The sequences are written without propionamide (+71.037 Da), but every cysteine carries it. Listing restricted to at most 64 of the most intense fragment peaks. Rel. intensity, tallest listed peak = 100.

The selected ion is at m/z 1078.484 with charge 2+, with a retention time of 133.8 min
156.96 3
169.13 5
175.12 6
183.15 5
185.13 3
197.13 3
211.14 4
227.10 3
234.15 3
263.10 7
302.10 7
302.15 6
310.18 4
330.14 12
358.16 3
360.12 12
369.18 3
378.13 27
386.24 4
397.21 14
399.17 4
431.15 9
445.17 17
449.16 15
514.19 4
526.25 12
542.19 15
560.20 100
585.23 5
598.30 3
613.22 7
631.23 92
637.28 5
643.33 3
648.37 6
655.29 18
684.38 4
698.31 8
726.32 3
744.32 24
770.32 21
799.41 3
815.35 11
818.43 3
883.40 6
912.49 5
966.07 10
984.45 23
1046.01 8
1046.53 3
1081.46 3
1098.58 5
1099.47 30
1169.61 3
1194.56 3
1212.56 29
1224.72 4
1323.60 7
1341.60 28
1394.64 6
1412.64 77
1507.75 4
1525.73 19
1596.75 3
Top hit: (pyro)-QAFDDAIAELDTLDEESYK (very high, 99%)
PTMs: cyclisation to pyroglutamate on the N-terminus
Theoretical neutral mass: 2154.9481 Da
Matched peaks:
int. AI	185.13
int. FD	263.10
int. DDA	302.10
a3	302.15
y2	310.18
b3	330.14
int. ELD	358.16
int. FDD	378.13
y3	397.21
b4	445.17
int. AFDD	449.16
y4	526.25
b5-H2O	542.19
b5	560.20
b6-H2O	613.22
b6	631.23
y5-H2O	637.28
y5	655.29
y12-NH3(2+)	698.31
b7	744.32
y6	770.32
b8	815.35
y7	883.40
y8	984.45
y9-H2O	1081.46
y9	1099.47
y10-H2O	1194.56
y10	1212.56
y11-H2O	1323.60
y11	1341.60
y12-H2O	1394.64
y12	1412.64
y13	1525.73
y14	1596.75

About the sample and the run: The proteins were cleaved with trypsin. Peptides were fragmented with HCD.